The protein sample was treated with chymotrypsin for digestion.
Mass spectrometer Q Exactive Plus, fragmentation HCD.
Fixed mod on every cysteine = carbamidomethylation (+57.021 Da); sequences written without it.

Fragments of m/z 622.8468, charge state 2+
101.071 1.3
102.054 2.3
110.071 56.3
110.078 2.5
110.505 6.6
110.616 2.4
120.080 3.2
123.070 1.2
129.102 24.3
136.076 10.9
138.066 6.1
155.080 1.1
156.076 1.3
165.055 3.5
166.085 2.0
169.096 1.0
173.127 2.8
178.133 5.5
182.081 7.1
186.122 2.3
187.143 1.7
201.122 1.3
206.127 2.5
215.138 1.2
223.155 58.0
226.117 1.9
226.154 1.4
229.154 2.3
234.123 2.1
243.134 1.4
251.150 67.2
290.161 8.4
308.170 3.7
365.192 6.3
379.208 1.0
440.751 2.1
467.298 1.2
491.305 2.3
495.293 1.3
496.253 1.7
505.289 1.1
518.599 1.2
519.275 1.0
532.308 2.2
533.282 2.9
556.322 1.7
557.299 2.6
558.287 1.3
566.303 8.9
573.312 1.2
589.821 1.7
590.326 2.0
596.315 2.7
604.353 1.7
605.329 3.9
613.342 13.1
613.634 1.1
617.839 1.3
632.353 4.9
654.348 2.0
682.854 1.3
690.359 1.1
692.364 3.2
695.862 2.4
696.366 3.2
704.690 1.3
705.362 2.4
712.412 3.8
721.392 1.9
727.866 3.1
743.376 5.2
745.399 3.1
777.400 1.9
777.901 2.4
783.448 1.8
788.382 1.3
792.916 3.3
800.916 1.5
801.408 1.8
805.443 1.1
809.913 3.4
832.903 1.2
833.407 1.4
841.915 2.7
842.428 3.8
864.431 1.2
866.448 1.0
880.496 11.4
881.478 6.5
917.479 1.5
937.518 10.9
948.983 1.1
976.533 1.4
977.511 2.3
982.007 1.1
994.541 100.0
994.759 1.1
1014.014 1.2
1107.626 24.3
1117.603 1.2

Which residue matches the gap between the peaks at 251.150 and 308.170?
The match is glycine (G): gap 57.020, residue mass 57.021.

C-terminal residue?
L/I, leucine or isoleucine.

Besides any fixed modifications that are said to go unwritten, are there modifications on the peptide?
No, there is none to report.

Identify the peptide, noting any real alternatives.
HLGGPAVGPRGNL
Chance of being right: 0.99

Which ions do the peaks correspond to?
556.322 -> y(5), 613.342 -> y(6), 712.412 -> y(7), 783.448 -> y(8), 880.496 -> y(9), 440.751 -> y(9) 2+, 937.518 -> y(10), 994.541 -> y(11), 1107.626 -> y(12), 251.150 -> b(2), 308.170 -> b(3), 365.192 -> b(4), 533.282 -> b(6), 632.353 -> b(7), 557.299 -> b(12) 2+, 596.315 -> y(6)-NH3, 977.511 -> y(11)-NH3, 290.161 -> b(3)-H2O, 223.155 -> a(2), 505.289 -> a(6), 604.353 -> a(7), 155.080 -> int(GP), 169.096 -> int(PA), 226.117 -> int(GPA), 110.071 -> Imm-H

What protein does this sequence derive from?
Matrin-3 (MATR3, P43243), residues 364 to 376.

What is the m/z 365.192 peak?
The identity of the m/z 365.192 peak is b(4): the first 4 residues (HLGG), charge 1+.